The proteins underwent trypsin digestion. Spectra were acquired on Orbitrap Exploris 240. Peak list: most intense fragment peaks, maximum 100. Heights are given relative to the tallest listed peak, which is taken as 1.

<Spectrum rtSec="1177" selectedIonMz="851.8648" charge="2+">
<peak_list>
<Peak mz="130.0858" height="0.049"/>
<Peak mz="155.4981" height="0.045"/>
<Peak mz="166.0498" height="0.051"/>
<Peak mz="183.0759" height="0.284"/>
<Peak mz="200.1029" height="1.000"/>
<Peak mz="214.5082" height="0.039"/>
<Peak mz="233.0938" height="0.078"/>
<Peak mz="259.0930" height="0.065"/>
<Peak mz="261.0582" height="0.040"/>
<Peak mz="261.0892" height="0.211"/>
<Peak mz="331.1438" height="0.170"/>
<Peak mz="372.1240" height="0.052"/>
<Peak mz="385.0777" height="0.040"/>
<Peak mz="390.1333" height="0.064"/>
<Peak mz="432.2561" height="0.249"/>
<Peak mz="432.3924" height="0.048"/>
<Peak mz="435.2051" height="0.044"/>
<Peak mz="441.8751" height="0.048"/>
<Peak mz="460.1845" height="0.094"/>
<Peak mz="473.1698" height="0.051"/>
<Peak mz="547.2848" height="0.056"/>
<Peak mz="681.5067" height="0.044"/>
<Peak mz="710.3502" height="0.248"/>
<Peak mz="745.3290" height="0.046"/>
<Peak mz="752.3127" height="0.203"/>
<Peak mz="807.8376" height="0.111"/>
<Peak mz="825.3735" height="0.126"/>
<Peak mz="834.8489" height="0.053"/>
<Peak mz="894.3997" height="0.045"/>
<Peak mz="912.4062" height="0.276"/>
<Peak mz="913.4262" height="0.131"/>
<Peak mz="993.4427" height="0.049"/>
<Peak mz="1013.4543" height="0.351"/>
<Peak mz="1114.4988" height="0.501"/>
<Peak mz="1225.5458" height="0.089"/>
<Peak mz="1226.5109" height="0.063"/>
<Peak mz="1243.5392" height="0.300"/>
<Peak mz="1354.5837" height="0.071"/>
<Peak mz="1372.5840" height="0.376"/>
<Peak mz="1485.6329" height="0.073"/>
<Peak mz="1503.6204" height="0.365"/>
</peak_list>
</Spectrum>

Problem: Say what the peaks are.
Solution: [(432.2561, "y_3"), (547.2848, "y_4"), (710.3502, "y_5"), (825.3735, "y_6"), (912.4062, "y_7"), (1013.4543, "y_8"), (1114.4988, "y_9"), (1243.5392, "y_10"), (1372.5840, "y_11"), (1503.6204, "y_12"), (752.3127, "y_12(2+)"), (200.1029, "b_2"), (331.1438, "b_3"), (460.1845, "b_4"), (130.0858, "y_1-NH3"), (894.3997, "y_7-H2O"), (1226.5109, "y_10-NH3"), (1354.5837, "y_11-H2O"), (807.8376, "y_13-NH3(2+)"), (183.0759, "b_2-NH3"), (233.0938, "internal ME-CO"), (259.0930, "internal EE"), (261.0892, "internal ME"), (372.1240, "internal MEE-H2O"), (390.1333, "internal MEE")]

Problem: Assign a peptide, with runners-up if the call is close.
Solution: {"AQMEETTSDYDREK": 0.99}

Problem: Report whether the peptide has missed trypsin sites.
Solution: missed=1; after R12.

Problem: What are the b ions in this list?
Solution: b2, b3 and b4.